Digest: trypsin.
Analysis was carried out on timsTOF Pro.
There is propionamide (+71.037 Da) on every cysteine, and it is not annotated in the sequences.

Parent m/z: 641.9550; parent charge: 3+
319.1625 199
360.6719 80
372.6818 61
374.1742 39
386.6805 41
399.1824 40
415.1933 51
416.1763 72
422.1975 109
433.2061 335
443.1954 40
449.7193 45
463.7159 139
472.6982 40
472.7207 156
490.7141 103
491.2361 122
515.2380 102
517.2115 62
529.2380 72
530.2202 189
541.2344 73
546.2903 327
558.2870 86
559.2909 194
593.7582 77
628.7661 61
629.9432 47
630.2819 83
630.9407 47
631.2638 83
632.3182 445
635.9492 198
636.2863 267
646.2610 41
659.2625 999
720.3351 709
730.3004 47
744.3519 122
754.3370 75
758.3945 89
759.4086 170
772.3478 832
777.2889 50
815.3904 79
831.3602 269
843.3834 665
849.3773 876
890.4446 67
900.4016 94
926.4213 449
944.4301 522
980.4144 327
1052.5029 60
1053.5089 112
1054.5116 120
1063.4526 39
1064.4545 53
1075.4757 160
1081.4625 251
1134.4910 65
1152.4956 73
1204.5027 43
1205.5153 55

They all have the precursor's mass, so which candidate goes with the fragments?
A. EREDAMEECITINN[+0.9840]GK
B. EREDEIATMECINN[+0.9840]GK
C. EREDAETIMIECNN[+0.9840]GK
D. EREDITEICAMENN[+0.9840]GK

B: EREDEIATMECINN[+0.9840]GK.

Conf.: 95%
Assigned peaks:
| m/z | ion |
|---|---|
| 319.1625 | y(3) |
| 433.2061 | y(4) |
| 546.2903 | y(5) |
| 720.3351 | y(6) |
| 360.6719 | y(6)(2+) |
| 849.3773 | y(7) |
| 980.4144 | y(8) |
| 490.7141 | y(8)(2+) |
| 1081.4625 | y(9) |
| 541.2344 | y(9)(2+) |
| 1152.4956 | y(10) |
| 415.1933 | b(3) |
| 530.2202 | b(4) |
| 659.2625 | b(5) |
| 772.3478 | b(6) |
| 386.6805 | b(6)(2+) |
| 843.3834 | b(7) |
| 422.1975 | b(7)(2+) |
| 944.4301 | b(8) |
| 472.7207 | b(8)(2+) |
| 1075.4757 | b(9) |
| 1204.5027 | b(10) |
| 416.1763 | y(4)-NH3 |
| 831.3602 | y(7)-H2O |
| 1063.4526 | y(9)-H2O |
| 1064.4545 | y(9)-NH3 |
| 1134.4910 | y(10)-H2O |
| 754.3370 | b(6)-H2O |
| 926.4213 | b(8)-H2O |
| 463.7159 | b(8)-H2O(2+) |
| 529.2380 | b(9)-H2O(2+) |
| 593.7582 | b(10)-H2O(2+) |
| 631.2638 | a(5) |
| 744.3519 | a(6) |
| 815.3904 | a(7) |
| 635.9492 | prec-H2O(3+) |
| 636.2863 | prec-NH3(3+) |
| 517.2115 | int CINN[+0.9840] |
| 1205.5153 | b(10) M+1 |